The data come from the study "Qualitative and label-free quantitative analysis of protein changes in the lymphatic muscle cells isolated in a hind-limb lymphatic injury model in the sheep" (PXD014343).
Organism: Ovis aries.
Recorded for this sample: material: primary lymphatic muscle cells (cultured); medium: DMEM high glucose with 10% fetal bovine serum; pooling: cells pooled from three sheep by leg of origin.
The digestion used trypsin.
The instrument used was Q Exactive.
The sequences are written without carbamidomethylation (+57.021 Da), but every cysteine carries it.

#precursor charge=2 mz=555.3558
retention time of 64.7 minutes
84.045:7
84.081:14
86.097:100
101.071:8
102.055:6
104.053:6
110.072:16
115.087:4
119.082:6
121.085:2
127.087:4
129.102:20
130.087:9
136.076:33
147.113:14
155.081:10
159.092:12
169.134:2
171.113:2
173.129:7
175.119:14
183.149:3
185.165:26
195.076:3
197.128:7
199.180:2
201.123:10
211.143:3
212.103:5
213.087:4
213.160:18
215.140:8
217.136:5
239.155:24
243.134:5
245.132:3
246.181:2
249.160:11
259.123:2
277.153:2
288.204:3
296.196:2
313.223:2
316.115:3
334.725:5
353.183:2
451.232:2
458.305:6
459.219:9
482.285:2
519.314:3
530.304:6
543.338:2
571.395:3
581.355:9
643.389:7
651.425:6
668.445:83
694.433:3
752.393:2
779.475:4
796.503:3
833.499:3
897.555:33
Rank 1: VLTQPLGLLR
Assignment confidence: 99%
Runners-up: none found
Mods: none | Chemical formula: C51H92N14O13 | Mass error: +0.2 ppm | Intensity explained: 54% | Backbone bonds with an ion: 7 of 9 | Protein match: Uncharacterized protein (MYADM, A0AC11DUJ9) | Residues: 133-142 | Species: Ovis aries | Residues the ladder does not order: V1-L2, G7-L8
Interpreted peaks:
* 84.045 = imm(Q-NH3)
* 86.097 = imm(L/I)
* 101.071 = imm(Q)
* 171.113 = int(LG)
* 175.119 = y(1)
* 183.149 = int(PL-CO)
* 185.165 = a(2)
* 197.128 = int(LT-H2O)
* 211.143 = int(PL)
* 213.160 = b(2)
* 215.140 = int(LT)
* 288.204 = y(2)
* 296.196 = b(3)-H2O
* 334.725 = y(6)++
* 458.305 = y(4)
* 571.395 = y(5)
* 651.425 = y(6)-NH3
* 668.445 = y(6)
* 779.475 = y(7)-NH3
* 796.503 = y(7)
* 897.555 = y(8)